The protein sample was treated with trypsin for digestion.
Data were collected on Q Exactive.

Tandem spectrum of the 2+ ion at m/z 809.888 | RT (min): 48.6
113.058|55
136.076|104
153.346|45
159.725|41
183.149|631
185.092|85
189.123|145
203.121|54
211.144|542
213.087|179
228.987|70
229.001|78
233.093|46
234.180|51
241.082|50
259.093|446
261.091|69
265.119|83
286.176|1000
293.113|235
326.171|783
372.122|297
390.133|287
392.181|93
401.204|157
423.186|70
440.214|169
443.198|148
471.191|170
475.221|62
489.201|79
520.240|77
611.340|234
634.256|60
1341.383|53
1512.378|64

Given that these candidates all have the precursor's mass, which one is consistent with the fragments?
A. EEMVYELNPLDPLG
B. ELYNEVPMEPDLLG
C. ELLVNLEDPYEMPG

The answer is A. Count the b and y ions that match: 7 for A, 2 for B and 0 for C.

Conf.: 0.99
Assignments: {"189.123": "y2", "286.176": "y3", "401.204": "y4", "611.340": "y6", "259.093": "b2", "390.133": "b3", "489.201": "b4", "241.082": "b2-H2O", "372.122": "b3-H2O", "471.191": "b4-H2O", "634.256": "b5-H2O", "183.149": "int PL-CO", "185.092": "int DP-CO", "211.144": "int PL", "213.087": "int DP", "233.093": "int EM-CO", "261.091": "int EM", "265.119": "int YE-CO", "293.113": "int YE", "326.171": "int PLD", "392.181": "int VYE", "440.214": "int NPLD", "520.240": "int YELN", "136.076": "imm(Y)"}